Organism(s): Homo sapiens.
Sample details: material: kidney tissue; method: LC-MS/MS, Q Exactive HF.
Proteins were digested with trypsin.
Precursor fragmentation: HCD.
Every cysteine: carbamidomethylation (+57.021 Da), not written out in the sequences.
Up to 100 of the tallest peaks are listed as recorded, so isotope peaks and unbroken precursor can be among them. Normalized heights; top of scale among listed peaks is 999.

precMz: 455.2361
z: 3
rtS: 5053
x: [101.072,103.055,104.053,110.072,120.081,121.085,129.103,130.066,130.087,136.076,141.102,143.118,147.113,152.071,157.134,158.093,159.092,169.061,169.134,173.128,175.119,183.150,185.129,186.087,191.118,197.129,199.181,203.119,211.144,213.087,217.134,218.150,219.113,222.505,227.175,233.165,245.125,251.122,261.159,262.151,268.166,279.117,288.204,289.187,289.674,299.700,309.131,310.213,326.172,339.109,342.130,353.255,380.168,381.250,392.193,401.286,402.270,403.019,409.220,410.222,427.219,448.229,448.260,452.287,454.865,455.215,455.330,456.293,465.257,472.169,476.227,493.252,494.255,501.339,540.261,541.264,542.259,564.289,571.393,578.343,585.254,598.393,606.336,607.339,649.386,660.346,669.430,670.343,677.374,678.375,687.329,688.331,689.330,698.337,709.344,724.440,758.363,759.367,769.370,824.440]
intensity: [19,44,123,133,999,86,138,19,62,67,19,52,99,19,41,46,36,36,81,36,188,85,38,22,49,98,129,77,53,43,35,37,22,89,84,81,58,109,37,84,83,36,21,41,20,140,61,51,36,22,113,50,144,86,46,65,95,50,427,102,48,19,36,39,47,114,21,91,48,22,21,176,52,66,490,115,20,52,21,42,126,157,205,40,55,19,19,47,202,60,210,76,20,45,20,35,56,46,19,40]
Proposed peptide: NGHALLAFMFSR (confidence 0.99)
Formula: C62H94N18O15S
Matched intensity: 60%
Cleavages seen: 9 of 11
Precursor neutral mass: 1362.686 Da
Order taken from the database: N1-H3
Interpreted peaks: immonium F (120.081) | y4 (540.261) | y3 (409.220) | y5 (687.329) | b6 (606.336) | b7 (677.374) | y1 (175.119) | b5 (493.252) | b4 (380.168) | immonium H (110.072) | int LL-CO (199.181) | immonium M (104.053) | y4 M+1 (541.264) | int FM-CO (251.122) | y3 M+1 (410.222) | immonium F M+1 (121.085) | y2 (262.151) | int LL (227.175) | y5 M+1 (688.331) | b3 (309.131) | b7 M+1 (678.375) | y2-NH3 (245.125) | y6 (758.363) | b5 M+1 (494.255) | int AF-CO (191.118) | a5 (465.257) | y7-H2O++ (427.219) | y6 M+1 (759.367) | y3-NH3 (392.193) | y1-NH3 (158.093) | a6 (578.343) | int AL-CO (157.134) | b6 M+1 (607.339) | b8 (824.440) | int AL (185.129) | int FM (279.117) | int AF (219.113) | b5-NH3 (476.227) | y5 M+2 (689.330) | b7-NH3 (660.346)